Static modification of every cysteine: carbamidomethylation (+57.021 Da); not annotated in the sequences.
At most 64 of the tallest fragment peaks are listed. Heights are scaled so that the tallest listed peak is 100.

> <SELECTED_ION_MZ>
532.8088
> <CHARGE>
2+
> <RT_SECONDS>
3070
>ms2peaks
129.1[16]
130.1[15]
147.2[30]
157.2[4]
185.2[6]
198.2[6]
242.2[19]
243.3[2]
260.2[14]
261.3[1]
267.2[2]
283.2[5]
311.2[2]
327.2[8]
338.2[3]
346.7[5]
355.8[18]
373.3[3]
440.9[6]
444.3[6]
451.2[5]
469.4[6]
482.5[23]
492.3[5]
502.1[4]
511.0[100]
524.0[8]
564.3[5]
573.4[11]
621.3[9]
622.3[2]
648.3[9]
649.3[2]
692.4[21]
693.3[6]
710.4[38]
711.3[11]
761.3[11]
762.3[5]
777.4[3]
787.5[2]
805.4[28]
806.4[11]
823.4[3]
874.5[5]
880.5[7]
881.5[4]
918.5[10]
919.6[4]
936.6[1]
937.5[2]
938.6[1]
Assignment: [+26.0157]-TGGIHEALLK - moderate
Measured neutral mass: 1063.603 Da
Annotation: {"y(6)+": 710.4, "y(1)+": 147.2, "b(8)+": 805.4, "b(7)+": 692.4, "b(3)+": 242.2, "y(6)++": 355.8, "y(1)-H2O+": 129.1, "y(2)+": 260.2, "y(5)+": 573.4, "b(8)+ iso1": 806.4, "y(6)+ iso1": 711.3, "b(9)+": 918.5, "b(6)+": 621.3, "precursor-H2O++": 524.0, "a(4)+": 327.2, "y(8)+": 880.5, "y(8)++": 440.9, "y(4)+": 444.3, "b(7)+ iso1": 693.3, "b(2)+": 185.2, "y(9)++": 469.4, "b(5)+": 492.3, "a(2)+": 157.2, "y(8)+ iso1": 881.5, "y(3)+": 373.3, "y(7)+": 823.4, "a(8)+": 777.4, "b(6)+ iso1": 622.3, "y(9)+": 937.5, "b(8)-H2O+": 787.5, "y(9)+ iso1": 938.6}

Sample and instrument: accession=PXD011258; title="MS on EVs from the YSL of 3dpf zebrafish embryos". Biological source: Danio rerio. Sample details: material: extracellular vesicles. Digested with trypsin. Fragment spectra were generated by HCD and measured on LTQ Orbitrap. MS2 resolution: low (0.5 m/z tolerance).